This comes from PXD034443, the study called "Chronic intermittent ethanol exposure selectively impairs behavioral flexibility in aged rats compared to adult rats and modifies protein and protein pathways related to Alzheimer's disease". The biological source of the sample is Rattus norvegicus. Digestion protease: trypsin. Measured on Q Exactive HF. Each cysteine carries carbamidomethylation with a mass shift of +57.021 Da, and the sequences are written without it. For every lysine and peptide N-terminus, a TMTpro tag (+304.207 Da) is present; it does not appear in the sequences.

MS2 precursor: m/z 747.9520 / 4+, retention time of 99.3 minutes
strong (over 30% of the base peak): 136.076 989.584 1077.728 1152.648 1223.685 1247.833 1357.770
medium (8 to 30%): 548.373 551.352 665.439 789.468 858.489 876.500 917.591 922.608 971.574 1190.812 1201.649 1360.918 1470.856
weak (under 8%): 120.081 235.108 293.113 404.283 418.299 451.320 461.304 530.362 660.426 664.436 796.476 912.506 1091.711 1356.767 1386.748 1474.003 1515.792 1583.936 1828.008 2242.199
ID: ILEESLYAYELLGIPKPK
Probability: 99%
Other contenders: -
Modifications: only the fixed ones
Elemental formula: C123[13C]21H233N23[15N]6O37
Precursor mass error: +0.7 ppm
Share of listed intensity explained: 72%
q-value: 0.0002
Source protein: Dihydroxyacetone phosphate acyltransferase (Gnpat, Q9ES71)
Taxon: Rattus norvegicus
Observed mass: 2987.779 Da
Order not fixed by the main ion series: L2-E3, P15-K16
Fragment ions:
  136.076 immonium Y
  235.108 internal YA
  293.113 internal YE
  418.299 b1
  451.320 y1
  530.362 y2-H2O
  548.373 y2
  660.426 b3
  789.468 b4
  858.489 b5-H2O
  876.500 b5
  971.574 b6-H2O
  989.584 b6
  1077.728 y4
  1152.648 b7
  1190.812 y5
  1223.685 b8
  1247.833 y6
  1360.918 y7
  1386.748 b9
  1474.003 y8
  1515.792 b10